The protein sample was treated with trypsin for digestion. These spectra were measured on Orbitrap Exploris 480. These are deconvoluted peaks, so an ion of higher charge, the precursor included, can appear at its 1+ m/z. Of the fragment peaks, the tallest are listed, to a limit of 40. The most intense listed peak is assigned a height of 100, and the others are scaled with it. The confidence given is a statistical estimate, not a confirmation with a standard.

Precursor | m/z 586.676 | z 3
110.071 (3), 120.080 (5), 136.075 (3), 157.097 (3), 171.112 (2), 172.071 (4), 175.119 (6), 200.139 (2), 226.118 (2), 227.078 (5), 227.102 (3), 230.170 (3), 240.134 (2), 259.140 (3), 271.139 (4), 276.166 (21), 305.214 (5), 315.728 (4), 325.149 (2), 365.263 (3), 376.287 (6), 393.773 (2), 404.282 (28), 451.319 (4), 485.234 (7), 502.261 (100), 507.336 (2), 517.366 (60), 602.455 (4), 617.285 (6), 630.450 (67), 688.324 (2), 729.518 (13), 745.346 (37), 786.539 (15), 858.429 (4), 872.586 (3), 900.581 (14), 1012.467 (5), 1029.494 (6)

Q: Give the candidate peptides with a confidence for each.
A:
1) [TMTpro]-VIIVGNLGADPETR, 99%

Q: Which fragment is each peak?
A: 175.119 y1, 276.166 y2, 502.261 y4, 617.285 y5, 688.324 y6, 745.346 y7, 858.429 y8, 1029.494 y10, 404.282 b1, 517.366 b2, 630.450 b3, 729.518 b4, 786.539 b5, 900.581 b6, 259.140 y2-NH3, 485.234 y4-NH3, 1012.467 y10-NH3, 376.287 a1, 602.455 a3, 872.586 a6, 157.097 internal VG, 171.112 internal LG, 172.071 internal GN, 227.102 internal PE, 271.139 internal VGN, 305.214 intact tag

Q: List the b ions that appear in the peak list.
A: b1, b2, b3, b4, b5 and b6.